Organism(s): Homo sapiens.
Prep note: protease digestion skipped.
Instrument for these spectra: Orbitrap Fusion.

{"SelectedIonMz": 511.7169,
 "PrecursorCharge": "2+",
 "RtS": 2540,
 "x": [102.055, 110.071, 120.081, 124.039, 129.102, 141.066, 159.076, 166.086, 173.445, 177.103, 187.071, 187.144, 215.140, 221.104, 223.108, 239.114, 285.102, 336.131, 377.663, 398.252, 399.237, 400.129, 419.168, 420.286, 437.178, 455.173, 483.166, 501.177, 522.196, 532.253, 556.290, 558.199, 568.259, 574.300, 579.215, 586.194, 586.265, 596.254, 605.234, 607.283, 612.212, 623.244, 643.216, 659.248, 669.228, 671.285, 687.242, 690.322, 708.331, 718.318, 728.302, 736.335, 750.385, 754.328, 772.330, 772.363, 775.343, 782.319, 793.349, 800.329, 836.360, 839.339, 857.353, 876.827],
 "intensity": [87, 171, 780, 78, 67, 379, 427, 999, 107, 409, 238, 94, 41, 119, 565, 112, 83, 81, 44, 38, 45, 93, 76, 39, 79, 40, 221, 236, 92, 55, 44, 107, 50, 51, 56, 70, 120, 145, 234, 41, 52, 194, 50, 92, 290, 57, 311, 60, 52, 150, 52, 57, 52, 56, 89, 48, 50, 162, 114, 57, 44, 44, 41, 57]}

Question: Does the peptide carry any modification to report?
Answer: Yes, list oxidation on M4.

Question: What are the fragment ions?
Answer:
166.09	y1+
223.11	y2+
574.30	y5+
836.36	y7+
187.07	b2+
586.19	b5+
687.24	b6+
800.33	b7+
857.35	b8+
556.29	y5-H2O+
772.36	y7-CH4SO+
522.20	b5-CH4SO+
623.24	b6-CH4SO+
669.23	b6-H2O+
782.32	b7-H2O+
793.35	b8-CH4SO+
839.34	b8-H2O+
159.08	a2+
558.20	a5+
659.25	a6+
772.33	a7+
187.14	internal TI-CO
215.14	internal TI
221.10	internal HT-H2O
239.11	internal HT
285.10	internal M(+15.99)H
400.13	internal DM(+15.99)H
501.18	internal DM(+15.99)HT
102.06	immonium E
110.07	immonium H
120.08	immonium F

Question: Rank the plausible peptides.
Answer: {"GEDM(+15.99)HTIGF": "99%"}

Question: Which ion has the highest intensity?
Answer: The annotation at m/z 166.086 is y1+, which stands for the last residue (F), charge 1+.

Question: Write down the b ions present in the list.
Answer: b2, b5, b6, b7 and b8.

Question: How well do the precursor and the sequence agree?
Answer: Against the calculated m/z of 511.7160, the error is +1.7 ppm.

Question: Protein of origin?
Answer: Calpain-2 catalytic subunit (CAPN2, P17655), residues 423 to 431.